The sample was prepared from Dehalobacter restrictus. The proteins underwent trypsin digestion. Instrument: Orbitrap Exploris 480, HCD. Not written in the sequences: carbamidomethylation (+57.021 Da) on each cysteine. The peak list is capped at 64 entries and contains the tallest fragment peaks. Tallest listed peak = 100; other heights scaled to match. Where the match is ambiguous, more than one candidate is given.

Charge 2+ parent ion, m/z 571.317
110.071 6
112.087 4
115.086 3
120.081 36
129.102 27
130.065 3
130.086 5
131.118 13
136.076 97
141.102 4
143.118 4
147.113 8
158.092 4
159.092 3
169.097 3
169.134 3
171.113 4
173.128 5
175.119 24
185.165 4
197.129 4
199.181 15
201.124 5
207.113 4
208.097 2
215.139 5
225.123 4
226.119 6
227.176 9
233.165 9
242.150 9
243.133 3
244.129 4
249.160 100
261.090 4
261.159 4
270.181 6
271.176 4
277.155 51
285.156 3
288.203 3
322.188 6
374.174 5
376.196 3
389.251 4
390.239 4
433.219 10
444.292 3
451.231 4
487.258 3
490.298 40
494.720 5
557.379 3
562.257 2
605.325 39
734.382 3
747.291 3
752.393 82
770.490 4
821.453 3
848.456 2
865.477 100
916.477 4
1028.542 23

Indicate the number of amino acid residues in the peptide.
The peptide has 9 residues.

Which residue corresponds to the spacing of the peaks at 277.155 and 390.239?
The residue mass of leucine or isoleucine (L/I) is 113.084, which matches the gap of 113.084.

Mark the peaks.
112.09 imm R-NH3
120.08 imm F
136.08 imm Y
158.09 y1-NH3
175.12 y1
197.13 internal TL-H2O
215.14 internal TL
233.17 internal LF-CO
249.16 a2
261.16 internal LF
271.18 y2-NH3
277.16 b2
288.20 y2
389.25 y3
390.24 b3
490.30 y4
605.33 y5
734.38 y6-H2O
752.39 y6
848.46 y7-NH3
865.48 y7
1028.54 y8

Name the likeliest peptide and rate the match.
  LYLFDTTLR, 99%

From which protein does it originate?
2-isopropylmalate synthase (leuA, A0A857DJ76), residues 4 to 12.

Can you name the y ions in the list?
y1, y2, y3, y4, y5, y6, y7 and y8.

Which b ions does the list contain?
b2 and b3.